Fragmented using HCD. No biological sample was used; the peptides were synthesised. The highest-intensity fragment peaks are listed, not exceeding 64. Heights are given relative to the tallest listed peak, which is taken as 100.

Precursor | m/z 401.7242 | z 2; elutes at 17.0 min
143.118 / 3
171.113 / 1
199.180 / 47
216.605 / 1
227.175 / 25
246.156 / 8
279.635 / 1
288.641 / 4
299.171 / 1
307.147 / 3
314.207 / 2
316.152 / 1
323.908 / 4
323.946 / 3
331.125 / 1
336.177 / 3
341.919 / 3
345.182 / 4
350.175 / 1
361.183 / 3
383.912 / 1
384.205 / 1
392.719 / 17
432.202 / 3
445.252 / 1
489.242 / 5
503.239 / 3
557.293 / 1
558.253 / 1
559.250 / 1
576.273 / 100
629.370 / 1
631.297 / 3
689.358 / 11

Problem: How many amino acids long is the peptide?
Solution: 7 amino acid residues.

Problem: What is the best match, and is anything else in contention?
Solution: LLSQDAR (98%)

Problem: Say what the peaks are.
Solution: 246.156: y2; 361.183: y3; 489.242: y4; 576.273: y5; 288.641: y5++; 689.358: y6; 345.182: y6++; 227.175: b2; 314.207: b3; 557.293: b5; 559.250: y5-NH3; 279.635: y5-H2O++; 336.177: y6-H2O++; 199.180: a2; 392.719: p-H2O++; 331.125: int(SQD)

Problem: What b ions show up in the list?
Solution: b2, b3 and b5.

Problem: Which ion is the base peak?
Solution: m/z 576.273: y5, the last 5 residues (SQDAR), charge 1+.

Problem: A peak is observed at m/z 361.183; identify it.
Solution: The ion at m/z 361.183 is y3, corresponding to the last 3 residues (DAR), charge 1+.

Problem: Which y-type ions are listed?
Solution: y2, y3, y4, y5 and y6.